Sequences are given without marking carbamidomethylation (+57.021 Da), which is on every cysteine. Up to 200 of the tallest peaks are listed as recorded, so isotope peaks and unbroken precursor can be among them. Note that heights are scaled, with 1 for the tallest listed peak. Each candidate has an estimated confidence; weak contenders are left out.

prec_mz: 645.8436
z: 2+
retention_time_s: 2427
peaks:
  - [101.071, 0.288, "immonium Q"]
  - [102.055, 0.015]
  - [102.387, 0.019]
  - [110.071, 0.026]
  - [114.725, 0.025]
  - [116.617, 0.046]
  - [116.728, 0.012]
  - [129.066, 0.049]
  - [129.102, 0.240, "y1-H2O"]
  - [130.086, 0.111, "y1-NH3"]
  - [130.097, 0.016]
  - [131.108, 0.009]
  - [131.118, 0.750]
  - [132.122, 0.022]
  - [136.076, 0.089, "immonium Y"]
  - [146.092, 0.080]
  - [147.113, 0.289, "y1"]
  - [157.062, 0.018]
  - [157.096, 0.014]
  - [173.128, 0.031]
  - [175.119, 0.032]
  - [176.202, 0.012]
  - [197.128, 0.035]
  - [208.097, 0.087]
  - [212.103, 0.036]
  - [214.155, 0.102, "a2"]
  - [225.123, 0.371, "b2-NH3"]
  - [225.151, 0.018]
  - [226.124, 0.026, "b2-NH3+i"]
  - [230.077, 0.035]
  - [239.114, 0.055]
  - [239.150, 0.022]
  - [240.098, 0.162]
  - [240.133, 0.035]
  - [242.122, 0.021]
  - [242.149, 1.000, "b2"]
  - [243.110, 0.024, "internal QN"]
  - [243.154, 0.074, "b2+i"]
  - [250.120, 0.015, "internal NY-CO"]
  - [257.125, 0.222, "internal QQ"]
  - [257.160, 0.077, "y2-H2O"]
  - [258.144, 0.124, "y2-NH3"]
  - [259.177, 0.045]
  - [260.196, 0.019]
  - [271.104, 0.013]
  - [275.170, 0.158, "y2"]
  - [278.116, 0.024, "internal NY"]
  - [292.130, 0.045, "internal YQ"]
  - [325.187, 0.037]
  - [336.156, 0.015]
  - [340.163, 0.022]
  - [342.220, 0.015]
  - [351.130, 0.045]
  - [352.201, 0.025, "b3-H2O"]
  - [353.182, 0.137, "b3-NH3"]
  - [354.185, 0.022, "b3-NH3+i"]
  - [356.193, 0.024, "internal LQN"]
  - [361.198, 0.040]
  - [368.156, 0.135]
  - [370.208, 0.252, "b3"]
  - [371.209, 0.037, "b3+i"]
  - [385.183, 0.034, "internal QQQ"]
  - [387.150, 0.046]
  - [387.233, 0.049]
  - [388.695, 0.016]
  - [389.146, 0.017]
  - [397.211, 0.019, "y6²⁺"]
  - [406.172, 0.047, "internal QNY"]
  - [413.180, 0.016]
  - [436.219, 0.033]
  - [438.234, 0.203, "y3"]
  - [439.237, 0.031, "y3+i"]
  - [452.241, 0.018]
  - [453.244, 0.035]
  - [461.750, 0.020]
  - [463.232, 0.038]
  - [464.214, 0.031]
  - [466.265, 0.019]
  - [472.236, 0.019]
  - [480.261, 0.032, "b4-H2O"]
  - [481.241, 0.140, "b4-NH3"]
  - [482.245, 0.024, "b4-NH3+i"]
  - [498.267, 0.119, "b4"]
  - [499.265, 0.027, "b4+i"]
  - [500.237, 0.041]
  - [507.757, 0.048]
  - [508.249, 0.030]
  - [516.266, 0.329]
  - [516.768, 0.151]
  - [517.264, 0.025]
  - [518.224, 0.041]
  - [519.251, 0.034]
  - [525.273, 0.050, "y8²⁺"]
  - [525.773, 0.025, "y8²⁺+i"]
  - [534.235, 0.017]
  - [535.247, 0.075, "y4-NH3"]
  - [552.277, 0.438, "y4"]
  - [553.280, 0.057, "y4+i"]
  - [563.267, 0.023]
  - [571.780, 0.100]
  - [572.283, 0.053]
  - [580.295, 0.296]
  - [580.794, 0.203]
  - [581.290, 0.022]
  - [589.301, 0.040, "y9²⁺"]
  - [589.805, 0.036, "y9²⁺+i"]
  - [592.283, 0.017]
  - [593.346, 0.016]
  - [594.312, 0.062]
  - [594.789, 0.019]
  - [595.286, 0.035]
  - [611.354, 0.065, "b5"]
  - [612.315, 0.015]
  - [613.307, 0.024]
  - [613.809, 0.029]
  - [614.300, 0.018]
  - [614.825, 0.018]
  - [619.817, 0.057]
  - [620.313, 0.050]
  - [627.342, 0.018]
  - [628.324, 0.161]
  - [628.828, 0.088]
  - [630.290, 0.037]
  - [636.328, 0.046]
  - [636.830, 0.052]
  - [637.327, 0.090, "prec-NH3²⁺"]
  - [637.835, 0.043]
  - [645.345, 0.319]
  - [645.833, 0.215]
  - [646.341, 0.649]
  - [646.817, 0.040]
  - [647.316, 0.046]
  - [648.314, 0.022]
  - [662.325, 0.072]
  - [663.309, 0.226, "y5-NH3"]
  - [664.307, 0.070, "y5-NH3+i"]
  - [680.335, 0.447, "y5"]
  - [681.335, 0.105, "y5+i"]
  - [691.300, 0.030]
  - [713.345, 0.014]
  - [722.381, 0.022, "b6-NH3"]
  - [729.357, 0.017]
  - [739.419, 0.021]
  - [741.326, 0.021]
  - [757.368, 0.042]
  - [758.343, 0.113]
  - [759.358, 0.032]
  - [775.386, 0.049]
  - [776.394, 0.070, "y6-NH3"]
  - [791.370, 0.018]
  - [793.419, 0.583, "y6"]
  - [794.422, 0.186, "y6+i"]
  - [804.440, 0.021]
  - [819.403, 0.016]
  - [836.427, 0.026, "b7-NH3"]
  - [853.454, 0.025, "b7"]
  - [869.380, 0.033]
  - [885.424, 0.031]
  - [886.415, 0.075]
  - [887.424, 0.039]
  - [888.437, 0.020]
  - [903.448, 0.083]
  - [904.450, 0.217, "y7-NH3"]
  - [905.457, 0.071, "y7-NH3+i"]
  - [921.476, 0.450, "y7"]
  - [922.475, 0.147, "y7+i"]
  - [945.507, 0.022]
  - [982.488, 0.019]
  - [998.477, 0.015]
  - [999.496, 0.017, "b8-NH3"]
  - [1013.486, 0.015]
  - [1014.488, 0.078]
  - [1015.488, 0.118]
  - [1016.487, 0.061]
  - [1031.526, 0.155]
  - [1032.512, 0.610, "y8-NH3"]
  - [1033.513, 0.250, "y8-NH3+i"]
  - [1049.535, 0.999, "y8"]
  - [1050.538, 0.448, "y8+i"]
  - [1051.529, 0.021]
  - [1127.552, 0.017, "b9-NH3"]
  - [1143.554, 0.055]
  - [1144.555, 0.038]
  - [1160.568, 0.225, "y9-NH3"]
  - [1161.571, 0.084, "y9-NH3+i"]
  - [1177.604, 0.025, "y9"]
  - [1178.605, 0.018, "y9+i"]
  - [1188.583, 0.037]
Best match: LQQQLQNYQK
Confidence in the match: 99%
Molecular formula: C56H91N17O18; Calculated monoisotopic mass: 1289.6728 Da; Explained intensity: 59%; Backbone bonds with an ion: 9 of 9; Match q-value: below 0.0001; Observed mass: 1289.673 Da; Order taken from the database: none

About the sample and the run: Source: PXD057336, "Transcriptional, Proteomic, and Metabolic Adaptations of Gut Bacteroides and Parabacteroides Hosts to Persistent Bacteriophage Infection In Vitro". Peptides were generated by digestion with trypsin. Instrument and fragmentation method: Orbitrap Exploris 480, HCD.